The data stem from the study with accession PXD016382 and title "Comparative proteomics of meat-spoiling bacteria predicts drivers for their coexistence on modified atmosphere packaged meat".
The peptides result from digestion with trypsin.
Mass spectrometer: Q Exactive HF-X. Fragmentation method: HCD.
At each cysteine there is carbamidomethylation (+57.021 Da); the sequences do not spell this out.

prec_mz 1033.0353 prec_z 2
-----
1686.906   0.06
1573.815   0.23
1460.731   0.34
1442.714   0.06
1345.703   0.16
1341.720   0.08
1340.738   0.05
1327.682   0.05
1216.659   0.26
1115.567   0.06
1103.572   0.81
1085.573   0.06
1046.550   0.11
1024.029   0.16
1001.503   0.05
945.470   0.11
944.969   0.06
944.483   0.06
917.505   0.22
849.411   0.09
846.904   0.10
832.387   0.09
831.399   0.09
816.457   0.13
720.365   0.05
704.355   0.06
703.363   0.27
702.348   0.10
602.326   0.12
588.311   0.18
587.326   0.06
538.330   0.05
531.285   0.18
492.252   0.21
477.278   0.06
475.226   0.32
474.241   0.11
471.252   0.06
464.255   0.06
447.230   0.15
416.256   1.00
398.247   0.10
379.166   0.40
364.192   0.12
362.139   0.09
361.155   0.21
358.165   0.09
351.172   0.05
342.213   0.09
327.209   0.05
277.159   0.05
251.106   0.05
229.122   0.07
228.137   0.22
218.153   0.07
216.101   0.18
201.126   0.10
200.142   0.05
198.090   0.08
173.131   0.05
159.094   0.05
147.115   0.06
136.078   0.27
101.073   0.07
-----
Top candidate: QSYLLDEIGETLTADPTAK
Confidence: very high, 99%
Error: +14.4 ppm
Backbone bonds with an ion: 15 of 18
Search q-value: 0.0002
Protein match: ATP-dependent helicase/deoxyribonuclease subunit B (addB, A0A7Z8G3S2)
Species: Carnobacterium divergens
Residues the ladder does not order: Q1-S2, L12-T13, P16-T17
Labelled peaks: a1 = 101.073, Imm-Y = 136.078, y1 = 147.115, b2-H2O = 198.090, y2-H2O = 200.142, y2-NH3 = 201.126, b2 = 216.101, y2 = 218.153, internal LD = 229.122, internal SY = 251.106, internal YL = 277.159, a3 = 351.172, internal LDE = 358.165, b3-H2O = 361.155, b3-NH3 = 362.139, internal SYL = 364.192, b3 = 379.166, y4-H2O = 398.247, y4 = 416.256, a4 = 464.255, internal LLDE = 471.252, b4-H2O = 474.241, b4-NH3 = 475.226, internal SYLL = 477.278, b4 = 492.252, y5 = 531.285, b5-H2O = 587.326, b5-NH3 = 588.311, y6 = 602.326, b6 = 720.365, y8 = 816.457, b7-H2O = 831.399, b7-NH3 = 832.387, b7 = 849.411, y9 = 917.505, b8-H2O = 944.483, b8-NH3 = 945.470, b9-H2O = 1001.503, precursor-H2O++ = 1024.029, y10 = 1046.550, y11 = 1103.572, y12 = 1216.659, y13-H2O = 1327.682, y13 = 1345.703, y14-H2O = 1442.714, y14 = 1460.731, y15 = 1573.815, y16 = 1686.906